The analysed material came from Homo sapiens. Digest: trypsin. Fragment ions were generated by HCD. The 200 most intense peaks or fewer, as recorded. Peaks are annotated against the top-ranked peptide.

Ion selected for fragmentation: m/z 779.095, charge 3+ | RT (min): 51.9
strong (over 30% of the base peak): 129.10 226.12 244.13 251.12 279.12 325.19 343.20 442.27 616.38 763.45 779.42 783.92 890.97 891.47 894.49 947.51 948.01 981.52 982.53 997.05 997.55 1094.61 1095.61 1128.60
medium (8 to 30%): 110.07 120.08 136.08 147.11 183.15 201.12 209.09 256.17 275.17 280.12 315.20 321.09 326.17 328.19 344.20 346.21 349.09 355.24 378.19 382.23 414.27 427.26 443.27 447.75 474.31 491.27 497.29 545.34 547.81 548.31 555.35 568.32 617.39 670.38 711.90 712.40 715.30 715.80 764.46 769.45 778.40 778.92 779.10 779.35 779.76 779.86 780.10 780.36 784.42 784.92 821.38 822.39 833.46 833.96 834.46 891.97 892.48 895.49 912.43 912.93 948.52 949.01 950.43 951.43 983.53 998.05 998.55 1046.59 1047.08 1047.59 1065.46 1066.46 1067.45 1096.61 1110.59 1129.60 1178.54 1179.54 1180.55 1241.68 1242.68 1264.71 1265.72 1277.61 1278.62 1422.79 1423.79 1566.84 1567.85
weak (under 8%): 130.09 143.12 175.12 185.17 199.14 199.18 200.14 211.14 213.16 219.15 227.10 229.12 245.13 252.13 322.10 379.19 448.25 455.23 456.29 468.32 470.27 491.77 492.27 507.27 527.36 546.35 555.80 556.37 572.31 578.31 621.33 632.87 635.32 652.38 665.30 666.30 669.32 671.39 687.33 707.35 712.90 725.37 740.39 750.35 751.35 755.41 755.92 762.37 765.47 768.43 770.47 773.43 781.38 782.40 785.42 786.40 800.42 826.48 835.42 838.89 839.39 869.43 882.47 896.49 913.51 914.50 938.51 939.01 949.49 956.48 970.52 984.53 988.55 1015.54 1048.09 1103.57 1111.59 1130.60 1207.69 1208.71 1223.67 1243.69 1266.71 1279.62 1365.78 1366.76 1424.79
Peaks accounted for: 147.11 = y1+, 275.17 = y3+, 346.21 = y4+, 474.31 = y5+, 545.34 = y6+, 616.38 = y7+, 763.45 = y8+, 382.23 = y8++, 894.49 = y9+, 447.75 = y9++, 981.52 = y10+, 491.27 = y10++, 1094.61 = y11+, 547.81 = y11++, 1207.69 = y12+, 1264.71 = y13+, 632.87 = y13++, 1422.79 = y15+, 711.90 = y15++, 755.41 = y16++, 1566.84 = y17+, 783.92 = y17++, 833.46 = y18++, 890.97 = y19++, 947.51 = y20++, 997.05 = y21++, 1046.59 = y22++, 244.13 = b2+, 343.20 = b3+, 442.27 = b4+, 555.35 = b5+, 670.38 = b6+, 769.45 = b7+, 826.48 = b8+, 913.51 = b9+, 970.52 = b10+, 1128.60 = b12+, 1241.68 = b13+, 129.10 = y1-H2O+, 130.09 = y1-NH3+, 200.14 = y2-H2O+, 201.12 = y2-NH3+, 938.51 = y20-H2O++, 226.12 = b2-H2O+, 227.10 = b2-NH3+, 325.19 = b3-H2O+, 652.38 = b6-H2O+, 1110.59 = b12-H2O+, 555.80 = b12-H2O++, 1223.67 = b13-H2O+, 1423.79 = b15-H2O+, 712.40 = b15-H2O++, 315.20 = a3+, 414.27 = a4+, 527.36 = a5+, 779.10 = p+++, 185.17 = internal-VL-CO, 199.14 = internal-VV, 213.16 = internal-VL, 229.12 = internal-LD, 251.12 = internal-MF-CO, 279.12 = internal-MF, 328.19 = internal-VLD, 427.26 = internal-VVLD, 120.08 = Imm-F, 245.13 = b2+ 13C, 252.13 = internal-MF-CO 13C, 280.12 = internal-MF 13C, 344.20 = b3+ 13C, 443.27 = b4+ 13C, 448.25 = y9++ 13C, 491.77 = y10++ 13C, 492.27 = y10++ 13C2, 546.35 = y6+ 13C, 548.31 = y11++ 13C, 617.39 = y7+ 13C, 671.39 = b6+ 13C, 712.90 = b15-H2O++ 13C, 755.92 = y16++ 13C, 764.46 = y8+ 13C, 784.42 = y17++ 13C, 784.92 = y17++ 13C2, 785.42 = y17++ 13C3, 833.96 = y18++ 13C, 834.46 = y18++ 13C2, 891.47 = y19++ 13C, 891.97 = y19++ 13C2, 892.48 = y19++ 13C3, 895.49 = y9+ 13C, 939.01 = y20-H2O++ 13C, 948.01 = y20++ 13C, 948.52 = y20++ 13C2, 949.01 = y20++ 13C3, 982.53 = y10+ 13C, 983.53 = y10+ 13C2, 984.53 = y10+ 13C3, 997.55 = y21++ 13C, 998.05 = y21++ 13C2, 998.55 = y21++ 13C3, 1047.08 = y22++ 13C, 1095.61 = y11+ 13C, 1096.61 = y11+ 13C2, 1111.59 = b12-H2O+ 13C, 1129.60 = b12+ 13C, 1130.60 = b12+ 13C2, 1242.68 = b13+ 13C, 1243.69 = b13+ 13C2, 1265.72 = y13+ 13C, 1266.71 = y13+ 13C2, 1424.79 = b15-H2O+ 13C, 1567.85 = y17+ 13C
Candidate: DKVVLDVGSGTGILSMFAAKAGAK
Match confidence: firm, 99%
Modified residues: none; Molecular formula: C103H175N27O32S; Calculated mass: 2334.2617 Da; Intensity explained: 72%; Bond coverage: 21 of 23; Protein: Protein arginine N-methyltransferase 8 (PRMT8, Q9NR22); Protein positions: 112-135; Species: Homo sapiens